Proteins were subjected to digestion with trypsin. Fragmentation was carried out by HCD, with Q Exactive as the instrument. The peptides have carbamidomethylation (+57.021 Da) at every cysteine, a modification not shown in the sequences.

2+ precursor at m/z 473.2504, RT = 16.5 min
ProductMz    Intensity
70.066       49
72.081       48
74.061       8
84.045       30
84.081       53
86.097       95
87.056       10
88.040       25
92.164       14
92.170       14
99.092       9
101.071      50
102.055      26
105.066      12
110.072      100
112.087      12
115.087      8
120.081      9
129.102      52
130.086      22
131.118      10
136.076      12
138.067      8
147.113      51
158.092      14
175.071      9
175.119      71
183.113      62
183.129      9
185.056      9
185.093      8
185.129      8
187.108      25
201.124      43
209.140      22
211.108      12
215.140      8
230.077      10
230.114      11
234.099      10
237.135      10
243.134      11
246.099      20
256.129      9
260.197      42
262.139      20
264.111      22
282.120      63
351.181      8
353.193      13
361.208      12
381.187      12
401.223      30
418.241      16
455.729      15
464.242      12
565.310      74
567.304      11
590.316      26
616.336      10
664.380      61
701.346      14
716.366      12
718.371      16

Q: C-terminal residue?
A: R, arginine.

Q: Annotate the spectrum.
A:
110.07 → Imm-H
565.31 → y5
175.12 → y1
282.12 → b3
664.38 → y6
72.08 → Imm-V
401.22 → y7++
264.11 → b3-H2O
418.24 → y4
158.09 → y1-NH3
353.19 → a4
464.24 → parent-H2O++
112.09 → Imm-R-NH3
381.19 → b4
120.08 → Imm-F
74.06 → Imm-T

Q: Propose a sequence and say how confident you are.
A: GSHVFTAAR [99%]

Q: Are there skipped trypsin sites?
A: No.